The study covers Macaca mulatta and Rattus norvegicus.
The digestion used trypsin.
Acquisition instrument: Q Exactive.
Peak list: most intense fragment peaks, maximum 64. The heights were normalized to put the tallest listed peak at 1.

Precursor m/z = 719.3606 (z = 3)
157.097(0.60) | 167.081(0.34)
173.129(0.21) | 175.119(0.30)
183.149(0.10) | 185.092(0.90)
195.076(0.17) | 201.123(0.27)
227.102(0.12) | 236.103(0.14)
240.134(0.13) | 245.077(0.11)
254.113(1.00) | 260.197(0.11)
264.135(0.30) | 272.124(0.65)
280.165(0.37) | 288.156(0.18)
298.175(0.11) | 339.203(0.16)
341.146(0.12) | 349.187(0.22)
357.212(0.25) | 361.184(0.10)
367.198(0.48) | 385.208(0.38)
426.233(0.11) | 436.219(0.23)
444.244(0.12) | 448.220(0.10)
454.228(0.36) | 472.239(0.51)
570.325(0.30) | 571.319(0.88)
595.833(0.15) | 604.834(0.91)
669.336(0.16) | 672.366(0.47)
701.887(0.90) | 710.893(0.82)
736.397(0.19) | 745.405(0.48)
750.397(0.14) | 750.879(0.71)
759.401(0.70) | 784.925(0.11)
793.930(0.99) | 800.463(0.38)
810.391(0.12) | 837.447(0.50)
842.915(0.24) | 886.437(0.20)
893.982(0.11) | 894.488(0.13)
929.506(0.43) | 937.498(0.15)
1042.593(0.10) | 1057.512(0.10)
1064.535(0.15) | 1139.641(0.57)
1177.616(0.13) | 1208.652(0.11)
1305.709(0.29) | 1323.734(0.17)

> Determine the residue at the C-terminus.
Arginine, written R.

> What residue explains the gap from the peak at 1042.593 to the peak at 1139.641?
The spacing of 97.048 matches proline (P), whose residue mass is 97.053.

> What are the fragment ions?
175.119 (y1 +R), 361.184 (y3 +GE), 571.319 (y5 +PL), 672.366 (y6 +T), 800.463 (y7 +K), 929.506 (y8 +E), 1042.593 (y9 +I), 1139.641 (y10 +P), 570.325 (y10(2+)), 750.879 (y13(2+) +PPS[Phospho]), 842.915 (y15(2+) +PS), 886.437 (y16(2+) +S), 185.092 (b2 +SP), 272.124 (b3 +S), 385.208 (b4 +L), 472.239 (b5 +S), 1208.652 (y11-H3PO4), 604.834 (y11-H3PO4(2+)), 1305.709 (y12-H3PO4), 701.887 (y13-H3PO4(2+)), 745.405 (y14-H3PO4(2+)), 793.930 (y15-H3PO4(2+)), 837.447 (y16-H3PO4(2+)), 893.982 (y17-H3PO4(2+)), 937.498 (y18-H3PO4(2+)), 167.081 (b2-H2O), 254.113 (b3-H2O), 367.198 (b4-H2O), 454.228 (b5-H2O), 157.097 (a2), 357.212 (a4), 444.244 (a5), 173.129 (internal-SL-CO), 201.123 (internal-SL), 280.165 (internal-PSL-H2O), 288.156 (internal-SLS), 298.175 (internal-PSL), 894.488 (y17-H3PO4(2+) M+1)

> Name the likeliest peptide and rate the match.
* SPSLSPSPPS[Phospho]PIEKTPLGER	0.98